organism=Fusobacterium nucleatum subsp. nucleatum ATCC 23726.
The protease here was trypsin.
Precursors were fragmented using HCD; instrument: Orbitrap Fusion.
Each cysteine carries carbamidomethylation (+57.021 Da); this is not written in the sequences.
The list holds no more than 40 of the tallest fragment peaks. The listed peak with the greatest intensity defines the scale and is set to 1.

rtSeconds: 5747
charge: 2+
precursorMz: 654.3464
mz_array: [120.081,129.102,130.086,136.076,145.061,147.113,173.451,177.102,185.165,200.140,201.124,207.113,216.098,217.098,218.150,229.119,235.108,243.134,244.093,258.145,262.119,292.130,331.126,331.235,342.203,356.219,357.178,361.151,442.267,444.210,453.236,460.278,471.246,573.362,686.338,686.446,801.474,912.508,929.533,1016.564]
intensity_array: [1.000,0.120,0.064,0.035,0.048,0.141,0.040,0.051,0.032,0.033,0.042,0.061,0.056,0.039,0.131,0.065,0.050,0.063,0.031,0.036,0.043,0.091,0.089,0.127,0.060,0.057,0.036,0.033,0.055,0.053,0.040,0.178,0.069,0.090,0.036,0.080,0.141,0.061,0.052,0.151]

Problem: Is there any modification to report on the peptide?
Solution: The answer is no.

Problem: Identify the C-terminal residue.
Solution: The residue is lysine (K).

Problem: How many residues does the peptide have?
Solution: It has 12 residues.

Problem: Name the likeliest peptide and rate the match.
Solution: SGFSQDLIELAK - high, 99%

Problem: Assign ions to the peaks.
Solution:
120.081 imm F
129.102 y1-18
130.086 y1-17
145.061 b2
147.113 y1
200.140 y2-18
201.124 y2-17
207.113 internal FS-28
216.098 internal SQ
217.098 internal FS-18
218.150 y2
229.119 internal DL
235.108 internal FS
243.134 internal IE
244.093 internal QD
292.130 b3
331.126 internal SQD
331.235 y3
342.203 internal DLI
356.219 internal LIE
357.178 internal QDL
361.151 b4-18
442.267 y4-18
444.210 internal SQDL
460.278 y4
471.246 internal DLIE
573.362 y5
686.446 y6
801.474 y7
912.508 y8-17
929.533 y8
1016.564 y9

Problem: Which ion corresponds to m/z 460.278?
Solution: m/z 460.278: y4, the last 4 residues (ELAK), charge 1+.

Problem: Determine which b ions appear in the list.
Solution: b2 and b3.